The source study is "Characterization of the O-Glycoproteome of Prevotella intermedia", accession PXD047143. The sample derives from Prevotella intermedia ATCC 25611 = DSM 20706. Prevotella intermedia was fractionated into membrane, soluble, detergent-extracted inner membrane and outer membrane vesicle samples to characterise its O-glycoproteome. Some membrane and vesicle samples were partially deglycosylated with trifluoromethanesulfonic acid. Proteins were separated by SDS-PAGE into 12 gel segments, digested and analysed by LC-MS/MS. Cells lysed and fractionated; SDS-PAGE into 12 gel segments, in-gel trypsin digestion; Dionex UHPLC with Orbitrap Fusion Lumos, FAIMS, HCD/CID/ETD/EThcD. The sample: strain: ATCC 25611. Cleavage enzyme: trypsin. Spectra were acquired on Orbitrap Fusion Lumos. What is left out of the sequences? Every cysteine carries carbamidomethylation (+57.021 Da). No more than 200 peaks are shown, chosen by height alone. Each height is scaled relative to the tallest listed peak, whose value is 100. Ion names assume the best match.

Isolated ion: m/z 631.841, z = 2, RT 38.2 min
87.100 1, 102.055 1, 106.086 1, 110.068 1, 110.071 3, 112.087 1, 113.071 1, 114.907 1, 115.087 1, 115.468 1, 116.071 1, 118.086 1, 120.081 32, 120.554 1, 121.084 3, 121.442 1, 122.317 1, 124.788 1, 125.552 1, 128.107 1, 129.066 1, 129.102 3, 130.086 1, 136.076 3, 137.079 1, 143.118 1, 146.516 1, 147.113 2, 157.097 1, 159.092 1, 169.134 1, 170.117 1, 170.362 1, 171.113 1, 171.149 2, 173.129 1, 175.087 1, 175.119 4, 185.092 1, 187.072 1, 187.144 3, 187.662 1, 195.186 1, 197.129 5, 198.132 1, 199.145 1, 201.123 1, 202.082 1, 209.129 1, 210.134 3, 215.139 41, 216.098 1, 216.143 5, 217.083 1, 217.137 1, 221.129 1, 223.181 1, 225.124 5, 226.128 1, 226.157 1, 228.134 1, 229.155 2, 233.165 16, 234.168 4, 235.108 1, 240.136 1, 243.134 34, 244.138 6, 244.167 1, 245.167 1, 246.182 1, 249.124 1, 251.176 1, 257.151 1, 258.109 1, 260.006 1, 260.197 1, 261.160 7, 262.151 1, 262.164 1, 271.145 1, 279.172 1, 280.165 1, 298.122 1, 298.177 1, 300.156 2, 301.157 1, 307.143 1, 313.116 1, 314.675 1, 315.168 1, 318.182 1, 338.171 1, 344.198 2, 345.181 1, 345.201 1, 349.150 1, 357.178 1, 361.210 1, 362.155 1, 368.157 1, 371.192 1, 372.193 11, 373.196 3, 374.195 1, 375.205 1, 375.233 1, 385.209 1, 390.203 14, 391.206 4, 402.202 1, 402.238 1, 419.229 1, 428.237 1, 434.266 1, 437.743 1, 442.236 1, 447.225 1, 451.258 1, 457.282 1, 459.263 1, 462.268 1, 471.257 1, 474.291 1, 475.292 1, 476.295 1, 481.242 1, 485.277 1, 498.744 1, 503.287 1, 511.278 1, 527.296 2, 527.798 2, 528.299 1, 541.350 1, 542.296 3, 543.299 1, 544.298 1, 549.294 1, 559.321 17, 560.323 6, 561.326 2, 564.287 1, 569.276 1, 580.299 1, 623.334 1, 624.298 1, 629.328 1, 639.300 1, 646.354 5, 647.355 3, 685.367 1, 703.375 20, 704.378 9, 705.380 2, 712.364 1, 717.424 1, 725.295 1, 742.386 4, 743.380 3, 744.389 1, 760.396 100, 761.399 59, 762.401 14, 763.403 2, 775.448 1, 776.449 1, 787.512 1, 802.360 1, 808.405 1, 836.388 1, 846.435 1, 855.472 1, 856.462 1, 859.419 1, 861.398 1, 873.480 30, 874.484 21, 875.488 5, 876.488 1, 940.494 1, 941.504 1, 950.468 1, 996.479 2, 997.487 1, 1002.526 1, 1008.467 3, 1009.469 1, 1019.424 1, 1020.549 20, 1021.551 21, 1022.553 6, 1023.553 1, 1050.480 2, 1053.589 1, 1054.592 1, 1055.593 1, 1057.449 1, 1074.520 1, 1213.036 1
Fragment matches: a1 (102.055), imm. R-NH3 (112.087), imm. F (120.081), imm. F M+1 (121.084), LG-CO internal (143.118), SP-CO internal (157.097), LG internal (171.113), SL-CO internal (173.129), y1 (175.119), SP internal (185.092), SL internal (201.123), GGS internal (202.082), a2 (215.139), a2 M+1 (216.143), b2-H2O (225.124), b2-H2O M+1 (226.128), LGG internal (228.134), IF-CO internal (233.165), IF-CO internal M+1 (234.168), b2 (243.134), b2 M+1 (244.138), IF internal (261.160), y2 (262.151), IF internal M+1 (262.164), PSL-H2O internal (280.165), PSL internal (298.177), y6-H2O²⁺ (314.675), y6-NH3²⁺ (315.168), FLG internal (318.182), b3-H2O (372.193), b3-H2O M+1 (373.196), FLGG internal (375.205), y3 (375.233), SPSL internal (385.209), b3 (390.203), b3 M+1 (391.206), y9-H2O²⁺ (428.237), y4 (462.268), a4 (475.292), a4 M+1 (476.295), b4-H2O (485.277), b4 (503.287), b5-H2O (542.296), b5-H2O M+1 (543.299), b5-H2O M+2 (544.298), y5 (559.321), y5 M+1 (560.323), y5 M+2 (561.326), precursor-NH3²⁺ (623.334), y6-NH3 (629.328), y6 (646.354), y6 M+1 (647.355), y7-H2O (685.367), y7 (703.375), y7 M+1 (704.378), y7 M+2 (705.380), y8-H2O (742.386), y8 (760.396), y8 M+1 (761.399), y8 M+2 (762.401), y8 M+3 (763.403), y9-H2O (855.472), y9-NH3 (856.462), y9 (873.480), y9 M+1 (874.484), y9 M+2 (875.488), y9 M+3 (876.488), y10 (1020.549), y10 M+1 (1021.551), y10 M+2 (1022.553), y10 M+3 (1023.553)
Possible peptides:
1. EIFLGGSPSLSR | near certain, 99%
Modifications: none
Chemical formula: C56H91N15O18
Order not shown by the fragments: E1-I2